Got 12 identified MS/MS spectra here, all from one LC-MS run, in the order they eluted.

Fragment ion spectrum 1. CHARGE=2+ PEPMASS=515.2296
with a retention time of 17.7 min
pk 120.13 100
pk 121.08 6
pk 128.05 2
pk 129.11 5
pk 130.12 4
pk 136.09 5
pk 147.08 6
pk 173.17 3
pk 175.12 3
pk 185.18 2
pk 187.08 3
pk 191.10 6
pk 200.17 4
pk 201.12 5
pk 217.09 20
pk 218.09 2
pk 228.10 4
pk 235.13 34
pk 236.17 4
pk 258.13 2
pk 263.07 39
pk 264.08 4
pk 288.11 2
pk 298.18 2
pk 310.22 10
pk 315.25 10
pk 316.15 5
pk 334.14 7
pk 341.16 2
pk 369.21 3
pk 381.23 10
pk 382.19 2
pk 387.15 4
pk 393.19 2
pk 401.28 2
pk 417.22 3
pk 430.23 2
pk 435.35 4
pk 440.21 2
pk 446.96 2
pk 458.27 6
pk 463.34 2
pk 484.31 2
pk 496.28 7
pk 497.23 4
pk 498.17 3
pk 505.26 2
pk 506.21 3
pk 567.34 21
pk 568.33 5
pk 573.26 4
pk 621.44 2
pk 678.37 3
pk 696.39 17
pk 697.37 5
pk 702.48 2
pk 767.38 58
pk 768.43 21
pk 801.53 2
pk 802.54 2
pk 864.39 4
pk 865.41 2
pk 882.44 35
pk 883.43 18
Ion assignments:
767.38 y7
263.07 b2
882.44 y8
235.13 a2
768.43 y7 isotope
567.34 y5
696.39 y6
381.23 y3
310.22 y2
496.28 y4
334.14 b3
147.08 y1
568.33 y5 isotope
697.37 y6 isotope
129.11 y1-H2O
136.09 imm. Y
864.39 y8-H2O
678.37 y6-H2O
382.19 y3 isotope
Candidates:
1. FDAEADAYK (secure)

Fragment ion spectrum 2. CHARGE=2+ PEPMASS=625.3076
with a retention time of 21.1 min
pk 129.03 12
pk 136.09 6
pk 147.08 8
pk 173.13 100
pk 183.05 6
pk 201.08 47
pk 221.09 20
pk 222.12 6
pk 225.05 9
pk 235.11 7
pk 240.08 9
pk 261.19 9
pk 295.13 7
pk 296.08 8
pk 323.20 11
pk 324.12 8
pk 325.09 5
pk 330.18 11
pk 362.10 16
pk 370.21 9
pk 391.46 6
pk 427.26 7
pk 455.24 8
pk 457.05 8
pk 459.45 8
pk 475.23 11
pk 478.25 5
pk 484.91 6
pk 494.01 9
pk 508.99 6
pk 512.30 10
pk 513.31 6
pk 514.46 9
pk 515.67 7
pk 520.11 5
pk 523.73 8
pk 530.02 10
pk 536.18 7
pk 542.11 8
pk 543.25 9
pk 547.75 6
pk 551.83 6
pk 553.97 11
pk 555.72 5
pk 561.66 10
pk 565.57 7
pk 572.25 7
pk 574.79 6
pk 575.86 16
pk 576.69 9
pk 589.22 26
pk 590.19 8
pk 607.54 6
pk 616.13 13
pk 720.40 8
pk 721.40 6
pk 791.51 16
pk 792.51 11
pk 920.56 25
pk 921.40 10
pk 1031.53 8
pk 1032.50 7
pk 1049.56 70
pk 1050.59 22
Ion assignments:
173.13 a2
1049.56 y9
201.08 b2
589.22 y5
920.56 y8
1050.59 y9 isotope
791.51 y7
362.10 y3
616.13 precursor-H2O^2
129.03 y1-H2O
475.23 y4
330.18 b3
921.40 y8 isotope
512.30 b5-H2O
261.19 y2
1031.53 y9-H2O
147.08 y1
720.40 y6
590.19 y5 isotope
295.13 y5^2
572.25 y5-NH3
574.79 y10^2
183.05 b2-H2O
Candidates:
1. TVEEAMNITNK (secure)

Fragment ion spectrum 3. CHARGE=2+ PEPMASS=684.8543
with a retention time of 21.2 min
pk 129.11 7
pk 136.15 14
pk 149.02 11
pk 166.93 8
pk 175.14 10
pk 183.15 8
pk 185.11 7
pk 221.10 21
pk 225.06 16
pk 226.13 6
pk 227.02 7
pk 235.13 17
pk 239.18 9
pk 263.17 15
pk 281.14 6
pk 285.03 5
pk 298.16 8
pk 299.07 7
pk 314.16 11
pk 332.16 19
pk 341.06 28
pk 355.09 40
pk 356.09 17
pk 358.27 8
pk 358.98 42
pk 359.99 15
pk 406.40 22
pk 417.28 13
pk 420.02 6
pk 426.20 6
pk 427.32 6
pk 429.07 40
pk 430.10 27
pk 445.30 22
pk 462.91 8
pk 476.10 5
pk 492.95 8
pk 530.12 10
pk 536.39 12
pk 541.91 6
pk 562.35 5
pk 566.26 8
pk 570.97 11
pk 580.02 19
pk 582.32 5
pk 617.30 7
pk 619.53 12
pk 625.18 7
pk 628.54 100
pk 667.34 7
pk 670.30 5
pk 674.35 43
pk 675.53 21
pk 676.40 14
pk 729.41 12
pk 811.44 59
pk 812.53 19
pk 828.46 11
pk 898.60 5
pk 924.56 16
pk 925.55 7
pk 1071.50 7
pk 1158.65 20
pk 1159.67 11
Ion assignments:
628.54 y11^2
811.44 y7
674.35 y6
406.40 y7^2
445.30 b4
675.53 y6 isotope
1158.65 y10
580.02 y10^2
812.53 y7 isotope
924.56 y8
417.28 a4
619.53 y11-H2O^2
536.39 y9^2
1159.67 y10 isotope
570.97 y10-H2O^2
175.14 y1
298.16 b3
462.91 y8^2
183.15 a2
1071.50 y9
617.30 y5
667.34 a6
925.55 y8 isotope
427.32 b4-H2O
Candidates:
1. IPSFIHGGQQER (secure)

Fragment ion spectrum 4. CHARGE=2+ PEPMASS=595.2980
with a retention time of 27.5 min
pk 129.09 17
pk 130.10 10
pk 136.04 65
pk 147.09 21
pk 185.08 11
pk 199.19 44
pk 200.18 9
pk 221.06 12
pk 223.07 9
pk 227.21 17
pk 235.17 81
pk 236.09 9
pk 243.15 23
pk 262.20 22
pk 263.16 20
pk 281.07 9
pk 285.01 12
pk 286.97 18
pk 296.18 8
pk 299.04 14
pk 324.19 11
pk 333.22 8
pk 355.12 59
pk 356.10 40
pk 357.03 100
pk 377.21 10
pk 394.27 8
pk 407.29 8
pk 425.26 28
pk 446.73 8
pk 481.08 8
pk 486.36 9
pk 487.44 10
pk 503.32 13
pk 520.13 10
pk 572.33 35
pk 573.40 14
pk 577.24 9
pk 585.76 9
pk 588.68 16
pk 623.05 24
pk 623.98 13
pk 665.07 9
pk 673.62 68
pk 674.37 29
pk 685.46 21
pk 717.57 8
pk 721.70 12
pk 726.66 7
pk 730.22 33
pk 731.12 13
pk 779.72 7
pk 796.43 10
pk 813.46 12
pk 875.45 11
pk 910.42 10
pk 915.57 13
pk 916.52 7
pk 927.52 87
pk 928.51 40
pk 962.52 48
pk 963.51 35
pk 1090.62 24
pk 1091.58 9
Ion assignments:
927.52 y7
235.17 a2
136.04 imm. Y
572.33 y4
425.26 y3
1090.62 y8
262.20 y2
147.09 y1
685.46 y5
263.16 b2
286.97 y4^2
129.09 y1-H2O
573.40 y4 isotope
813.46 y6
796.43 y6-NH3
910.42 b7-H2O or y7-NH3
377.21 b3
1091.58 y8 isotope
Candidates:
1. VYNQIFYDK (secure)

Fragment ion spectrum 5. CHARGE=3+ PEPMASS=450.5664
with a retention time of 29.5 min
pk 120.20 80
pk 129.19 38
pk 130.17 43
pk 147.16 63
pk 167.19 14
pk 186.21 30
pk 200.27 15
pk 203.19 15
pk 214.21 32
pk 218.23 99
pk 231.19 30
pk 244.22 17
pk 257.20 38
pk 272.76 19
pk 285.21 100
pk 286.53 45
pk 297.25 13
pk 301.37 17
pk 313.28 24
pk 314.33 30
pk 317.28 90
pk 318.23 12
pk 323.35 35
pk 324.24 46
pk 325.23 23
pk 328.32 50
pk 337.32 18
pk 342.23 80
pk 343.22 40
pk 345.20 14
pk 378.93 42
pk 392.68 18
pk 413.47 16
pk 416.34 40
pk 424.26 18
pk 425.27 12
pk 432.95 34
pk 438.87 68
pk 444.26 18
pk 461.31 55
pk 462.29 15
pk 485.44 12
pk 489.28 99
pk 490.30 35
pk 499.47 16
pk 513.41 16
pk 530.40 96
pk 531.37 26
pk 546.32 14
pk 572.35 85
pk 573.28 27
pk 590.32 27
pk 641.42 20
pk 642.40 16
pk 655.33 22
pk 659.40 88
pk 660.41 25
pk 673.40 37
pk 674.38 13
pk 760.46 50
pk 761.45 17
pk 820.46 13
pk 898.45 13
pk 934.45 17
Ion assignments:
285.21 b2
489.28 b4
218.23 y2
530.40 y5
317.28 y3
659.40 y6
572.35 b5-H2O
120.20 imm. F
342.23 b3
147.16 y1
760.46 y7
324.24 b3-H2O
416.34 y4
257.20 a2
129.19 y1-H2O
490.30 b4 isotope
590.32 b5
573.28 b5-H2O isotope
531.37 y5 isotope
660.41 y6 isotope
641.42 y6-H2O
337.32 b6-H2O^2
761.45 y7 isotope
934.45 b8
820.46 b7
Candidates:
1. HFGFTTENVVAK (secure)

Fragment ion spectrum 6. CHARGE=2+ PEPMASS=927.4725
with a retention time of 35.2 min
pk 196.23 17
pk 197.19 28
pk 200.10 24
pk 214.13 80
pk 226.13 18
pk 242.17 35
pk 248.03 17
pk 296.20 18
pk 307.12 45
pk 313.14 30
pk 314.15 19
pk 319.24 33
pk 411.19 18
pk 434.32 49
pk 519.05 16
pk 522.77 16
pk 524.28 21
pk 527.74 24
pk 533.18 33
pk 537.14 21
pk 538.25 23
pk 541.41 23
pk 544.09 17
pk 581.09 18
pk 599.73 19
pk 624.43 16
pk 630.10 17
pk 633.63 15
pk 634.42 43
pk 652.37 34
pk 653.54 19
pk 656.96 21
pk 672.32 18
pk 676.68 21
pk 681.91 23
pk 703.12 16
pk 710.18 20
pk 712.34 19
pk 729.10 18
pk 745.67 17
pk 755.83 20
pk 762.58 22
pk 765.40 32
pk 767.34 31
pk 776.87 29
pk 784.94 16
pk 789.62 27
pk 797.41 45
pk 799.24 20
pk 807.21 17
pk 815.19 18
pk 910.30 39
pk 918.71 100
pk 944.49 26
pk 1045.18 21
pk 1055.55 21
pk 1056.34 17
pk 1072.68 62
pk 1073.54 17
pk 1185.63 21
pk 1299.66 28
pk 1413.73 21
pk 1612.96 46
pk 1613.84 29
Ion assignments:
918.71 precursor-H2O^2
214.13 a2
1072.68 y9
434.32 y4
1612.96 y14
797.41 y7
634.42 y6
910.30 b8
242.17 b2
652.37 b6-NH3
533.18 y5
319.24 y3
765.40 b7-NH3
313.14 b3
1613.84 y14 isotope
1299.66 y11
944.49 y8
538.25 b5-NH3
762.58 y13-H2O^2
1185.63 y10
1413.73 y12
1055.55 y9-NH3
537.14 b5-H2O or y9^2
296.20 b3-NH3
1073.54 y9 isotope
807.21 y14^2
248.03 y2
Candidates:
1. QIAQNNIQFYTVDATK (secure)

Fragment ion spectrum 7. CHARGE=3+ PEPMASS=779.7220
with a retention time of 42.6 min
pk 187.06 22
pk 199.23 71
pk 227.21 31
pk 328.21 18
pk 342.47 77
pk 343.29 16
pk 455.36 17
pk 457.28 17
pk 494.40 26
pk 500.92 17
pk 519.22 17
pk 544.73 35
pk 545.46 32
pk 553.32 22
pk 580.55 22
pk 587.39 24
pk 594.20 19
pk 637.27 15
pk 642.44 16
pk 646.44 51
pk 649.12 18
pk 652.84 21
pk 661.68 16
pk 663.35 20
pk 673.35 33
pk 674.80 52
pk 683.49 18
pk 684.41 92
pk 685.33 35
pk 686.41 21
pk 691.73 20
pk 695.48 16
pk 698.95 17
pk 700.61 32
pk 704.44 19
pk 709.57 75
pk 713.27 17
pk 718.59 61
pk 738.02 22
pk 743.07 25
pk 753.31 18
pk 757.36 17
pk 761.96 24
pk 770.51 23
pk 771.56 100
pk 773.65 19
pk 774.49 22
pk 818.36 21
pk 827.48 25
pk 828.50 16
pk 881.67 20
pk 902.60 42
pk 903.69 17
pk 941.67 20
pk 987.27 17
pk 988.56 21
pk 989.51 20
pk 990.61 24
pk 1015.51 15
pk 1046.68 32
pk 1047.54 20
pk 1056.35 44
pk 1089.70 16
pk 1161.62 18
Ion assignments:
771.56 y7
684.41 y6
342.47 b3
709.57 b14-H2O^2
199.23 a2
718.59 b14^2
674.80 b13^2
646.44 b12^2
1056.35 y20^2
902.60 y8
685.33 y6 isotope
1046.68 y10
545.46 b10^2
227.21 b2
827.48 b16^2
587.39 y5
1047.54 y10 isotope
1161.62 y11
455.36 b4
903.69 y8 isotope
1089.70 b10
Candidates:
1. IIDLHTHSTASDGSMSPAELVR (secure)

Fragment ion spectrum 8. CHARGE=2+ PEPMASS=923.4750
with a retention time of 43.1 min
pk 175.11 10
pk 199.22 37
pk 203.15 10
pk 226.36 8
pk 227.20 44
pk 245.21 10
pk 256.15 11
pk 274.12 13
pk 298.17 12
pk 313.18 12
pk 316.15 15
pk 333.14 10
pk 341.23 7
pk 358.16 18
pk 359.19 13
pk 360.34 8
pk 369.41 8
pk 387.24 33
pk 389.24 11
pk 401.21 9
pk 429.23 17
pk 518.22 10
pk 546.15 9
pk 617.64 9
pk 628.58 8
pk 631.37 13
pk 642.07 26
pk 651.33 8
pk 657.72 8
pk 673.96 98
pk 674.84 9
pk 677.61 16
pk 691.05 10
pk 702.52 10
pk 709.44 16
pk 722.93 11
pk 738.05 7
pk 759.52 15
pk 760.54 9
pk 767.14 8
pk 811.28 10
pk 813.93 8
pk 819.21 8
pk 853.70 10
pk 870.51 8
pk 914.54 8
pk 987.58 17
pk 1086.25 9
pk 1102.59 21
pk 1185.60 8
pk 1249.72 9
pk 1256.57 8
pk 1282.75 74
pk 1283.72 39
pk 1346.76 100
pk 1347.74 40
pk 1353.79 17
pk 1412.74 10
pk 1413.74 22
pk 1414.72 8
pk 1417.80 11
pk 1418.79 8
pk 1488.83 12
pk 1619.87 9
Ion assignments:
1346.76 y11
673.96 y11^2
227.20 b2
1347.74 y11 isotope
199.22 a2
1102.59 y9
358.16 b3
429.23 b4
987.58 y8
709.44 y12^2
759.52 y6
631.37 y5
1488.83 y13
1417.80 y12
389.24 y3
518.22 y4
175.11 y1
401.21 a4
1249.72 y10
760.54 y6 isotope
1619.87 y14
1418.79 y12 isotope
914.54 precursor-H2O^2
341.23 b3-NH3
Candidates:
1. IIMAAPM(+15.99)DEVQLETLR (secure)

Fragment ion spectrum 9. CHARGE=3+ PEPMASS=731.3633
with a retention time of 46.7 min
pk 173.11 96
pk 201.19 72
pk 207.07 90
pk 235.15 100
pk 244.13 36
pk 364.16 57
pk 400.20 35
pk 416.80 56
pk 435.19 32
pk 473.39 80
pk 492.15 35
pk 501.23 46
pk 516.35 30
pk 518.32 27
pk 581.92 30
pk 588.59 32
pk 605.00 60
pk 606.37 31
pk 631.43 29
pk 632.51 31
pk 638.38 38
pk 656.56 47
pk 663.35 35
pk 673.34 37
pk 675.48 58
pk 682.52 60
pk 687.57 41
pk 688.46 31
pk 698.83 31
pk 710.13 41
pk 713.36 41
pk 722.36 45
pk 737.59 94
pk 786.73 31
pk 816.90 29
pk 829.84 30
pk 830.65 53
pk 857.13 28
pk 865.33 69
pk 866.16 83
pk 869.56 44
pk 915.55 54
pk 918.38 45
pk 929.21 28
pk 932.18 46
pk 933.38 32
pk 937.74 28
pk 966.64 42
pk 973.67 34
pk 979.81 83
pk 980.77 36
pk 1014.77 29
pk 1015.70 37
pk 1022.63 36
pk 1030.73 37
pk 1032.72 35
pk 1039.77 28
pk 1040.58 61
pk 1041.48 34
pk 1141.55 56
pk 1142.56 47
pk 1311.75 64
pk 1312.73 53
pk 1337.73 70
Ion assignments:
235.15 b2
207.07 a2
979.81 y18^2
865.33 y16^2
1311.75 y12
1040.58 y9
364.16 b3
1141.55 y10
1312.73 y12 isotope
1142.56 y10 isotope
656.56 y12^2
713.36 y13^2
1041.48 y9 isotope
786.73 y14^2
829.84 y15^2
1014.77 b19-H2O^2 or y19^2
857.13 y16-NH3^2
Candidates:
1. YAEVASFIGITGSTDEEKFK (secure)

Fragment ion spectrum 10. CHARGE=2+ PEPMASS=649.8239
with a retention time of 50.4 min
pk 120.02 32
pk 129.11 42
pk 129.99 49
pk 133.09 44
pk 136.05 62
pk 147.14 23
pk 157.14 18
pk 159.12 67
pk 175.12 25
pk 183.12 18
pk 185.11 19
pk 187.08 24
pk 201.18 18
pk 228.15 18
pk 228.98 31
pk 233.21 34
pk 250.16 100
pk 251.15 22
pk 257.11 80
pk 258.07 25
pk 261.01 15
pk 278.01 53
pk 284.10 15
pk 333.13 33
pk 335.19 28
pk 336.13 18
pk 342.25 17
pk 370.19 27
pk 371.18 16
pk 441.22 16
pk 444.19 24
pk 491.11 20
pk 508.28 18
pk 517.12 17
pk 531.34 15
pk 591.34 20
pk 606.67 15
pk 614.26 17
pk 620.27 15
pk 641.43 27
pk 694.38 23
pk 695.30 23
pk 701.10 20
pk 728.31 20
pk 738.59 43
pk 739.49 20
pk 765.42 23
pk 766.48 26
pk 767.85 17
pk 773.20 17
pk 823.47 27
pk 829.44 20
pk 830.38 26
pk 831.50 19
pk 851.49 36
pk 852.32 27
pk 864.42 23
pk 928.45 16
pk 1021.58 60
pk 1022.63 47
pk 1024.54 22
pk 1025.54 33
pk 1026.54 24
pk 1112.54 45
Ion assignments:
250.16 a2
159.12 imm. W
136.05 imm. Y
1021.58 y8
278.01 b2
1022.63 y8 isotope
738.59 y5
129.11 y1-H2O
851.49 y6
333.13 y2
120.02 imm. F
335.19 b3
444.19 y3-H2O
147.14 y1
591.34 y4
739.49 y5 isotope
261.01 b2-NH3
Candidates:
1. NYGILFEEWK (secure)

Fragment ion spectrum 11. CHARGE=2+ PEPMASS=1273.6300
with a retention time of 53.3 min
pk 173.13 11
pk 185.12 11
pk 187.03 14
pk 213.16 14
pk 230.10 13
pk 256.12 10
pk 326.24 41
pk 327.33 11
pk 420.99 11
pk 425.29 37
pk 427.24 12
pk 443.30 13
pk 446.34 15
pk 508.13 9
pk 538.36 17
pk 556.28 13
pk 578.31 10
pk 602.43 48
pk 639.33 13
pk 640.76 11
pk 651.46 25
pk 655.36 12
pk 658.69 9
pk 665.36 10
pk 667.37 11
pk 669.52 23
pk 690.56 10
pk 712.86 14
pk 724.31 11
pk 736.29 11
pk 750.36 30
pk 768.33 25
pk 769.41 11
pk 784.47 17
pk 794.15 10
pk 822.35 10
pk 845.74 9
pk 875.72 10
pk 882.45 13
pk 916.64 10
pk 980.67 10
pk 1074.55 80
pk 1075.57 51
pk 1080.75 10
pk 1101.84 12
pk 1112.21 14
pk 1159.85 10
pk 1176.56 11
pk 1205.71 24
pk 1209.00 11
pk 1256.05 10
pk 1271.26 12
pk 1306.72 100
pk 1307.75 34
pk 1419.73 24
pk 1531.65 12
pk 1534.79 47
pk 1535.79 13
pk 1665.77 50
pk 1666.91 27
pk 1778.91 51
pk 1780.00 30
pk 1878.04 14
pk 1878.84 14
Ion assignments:
1306.72 y12
1074.55 y10
1075.57 y10 isotope
1778.91 y16
1665.77 y15
602.43 y6
1534.79 y14
326.24 b3-H2O
1307.75 y12 isotope
1780.00 y16 isotope
1666.91 y15 isotope
768.33 b7 or y14^2
651.46 b6-H2O
1419.73 y13
1205.71 y11
669.52 b6
538.36 b5-H2O
446.34 y4
1878.04 y17
1535.79 y14 isotope
556.28 b5
Candidates:
1. ELTPDLVIMDITMPEMDGVTAVR (secure)

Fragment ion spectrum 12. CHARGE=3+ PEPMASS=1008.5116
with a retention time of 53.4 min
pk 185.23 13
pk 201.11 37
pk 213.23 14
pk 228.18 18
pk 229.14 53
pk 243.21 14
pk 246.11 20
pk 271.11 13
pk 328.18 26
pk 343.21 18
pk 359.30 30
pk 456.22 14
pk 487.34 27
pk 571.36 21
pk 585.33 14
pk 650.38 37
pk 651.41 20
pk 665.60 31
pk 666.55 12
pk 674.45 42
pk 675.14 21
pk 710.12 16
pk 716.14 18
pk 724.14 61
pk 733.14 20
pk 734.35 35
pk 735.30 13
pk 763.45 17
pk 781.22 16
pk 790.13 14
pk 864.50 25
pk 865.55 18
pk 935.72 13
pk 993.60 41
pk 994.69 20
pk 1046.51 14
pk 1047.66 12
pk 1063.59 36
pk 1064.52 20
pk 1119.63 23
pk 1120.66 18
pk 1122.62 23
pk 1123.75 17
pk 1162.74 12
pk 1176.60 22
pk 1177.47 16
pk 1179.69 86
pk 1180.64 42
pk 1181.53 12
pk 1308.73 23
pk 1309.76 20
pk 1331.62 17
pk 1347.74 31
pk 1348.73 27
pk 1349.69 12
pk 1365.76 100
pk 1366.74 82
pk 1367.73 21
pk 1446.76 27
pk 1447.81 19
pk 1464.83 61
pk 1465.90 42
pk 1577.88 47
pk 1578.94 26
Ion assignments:
1365.76 y12
1179.69 y10
1366.74 y12 isotope
1464.83 y13
724.14 b13^2
229.14 b2
1577.88 y14
674.45 b12^2
1465.90 y13 isotope
1180.64 y10 isotope
993.60 y8
201.11 a2
650.38 y5
1063.59 b9
734.35 b6
1347.74 b12
359.30 y3
487.34 y4
1446.76 b13
1578.94 y14 isotope
328.18 b3
864.50 y7
1308.73 y11
1122.62 y9
1176.60 b10
571.36 b5
733.14 y13^2
1309.76 y11 isotope
246.11 y2
994.69 y8 isotope
1064.52 b9 isotope
651.41 y5 isotope
1447.81 b13 isotope
228.18 y2-H2O
865.55 y7 isotope
1123.75 y9 isotope
763.45 y6
1177.47 b10 isotope
1046.51 b9-NH3
456.22 b4
735.30 b6 isotope
1162.74 y10-NH3
1047.66 b9-NH3 isotope
Candidates:
1. DIVQDYSNQINGVIVGEGEETLYQLVK (secure)

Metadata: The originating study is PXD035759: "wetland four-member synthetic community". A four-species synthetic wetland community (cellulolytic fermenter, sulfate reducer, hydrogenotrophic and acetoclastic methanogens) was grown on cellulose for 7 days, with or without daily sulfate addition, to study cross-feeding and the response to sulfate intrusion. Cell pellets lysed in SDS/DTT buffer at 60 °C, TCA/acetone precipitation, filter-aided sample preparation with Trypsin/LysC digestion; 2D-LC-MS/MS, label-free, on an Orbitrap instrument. Sample details: organism: Ruminiclostridium cellulolyticum + Desulfovibrio vulgaris + Methanospirillum hungatei + Methanosaeta concilii; strain: H10 + Hildenborough + JF-1 + GP6; material: cells (quad-culture cell pellet); medium: modified VM medium with 10 g/L cellulose. Protein cleavage by trypsin. The instrument in this experiment was LTQ Orbitrap Elite; ions were fragmented by HCD. Fragment m/z values are accurate only to about 0.5.